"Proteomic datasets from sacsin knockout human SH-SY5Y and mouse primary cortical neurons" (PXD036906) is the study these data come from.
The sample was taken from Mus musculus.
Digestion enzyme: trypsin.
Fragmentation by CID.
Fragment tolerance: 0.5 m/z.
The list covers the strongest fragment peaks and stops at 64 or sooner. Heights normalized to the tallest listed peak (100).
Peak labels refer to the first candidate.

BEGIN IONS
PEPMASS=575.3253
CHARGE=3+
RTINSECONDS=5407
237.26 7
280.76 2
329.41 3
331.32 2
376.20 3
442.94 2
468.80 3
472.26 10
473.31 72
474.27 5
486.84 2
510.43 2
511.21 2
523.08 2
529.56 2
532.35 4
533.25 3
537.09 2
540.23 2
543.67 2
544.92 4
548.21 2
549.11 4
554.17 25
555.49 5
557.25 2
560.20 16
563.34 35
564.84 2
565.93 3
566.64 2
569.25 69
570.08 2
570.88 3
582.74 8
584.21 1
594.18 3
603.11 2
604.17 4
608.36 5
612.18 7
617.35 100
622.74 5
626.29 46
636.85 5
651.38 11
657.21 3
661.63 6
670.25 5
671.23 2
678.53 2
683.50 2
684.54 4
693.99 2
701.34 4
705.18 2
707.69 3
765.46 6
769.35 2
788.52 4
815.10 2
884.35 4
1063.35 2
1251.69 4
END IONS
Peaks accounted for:
376.20,y(1)+
473.31,y(2)+
237.26,y(2)++
560.20,y(3)+
468.80,y(6)++
612.18,y(9)++
701.34,b(5)+
788.52,b(6)+
532.35,b(8)++
582.74,b(9)++
1251.69,b(10)+
626.29,b(10)++
617.35,b(10)-H2O++
474.27,y(2)+ M+1
Candidates:
  (tmt)-LTGSLSGW(diox)TSPK(tmt) (prob. 90%)
Theoretical neutral mass: 1722.9558 Da | Precursor error: -1.0 ppm | Backbone bonds with an ion: 7 of 11 | Protein: Aconitate hydratase, mitochondrial (Aco2, Q99KI0) | Residues: 234-245 | Taxon: Mus musculus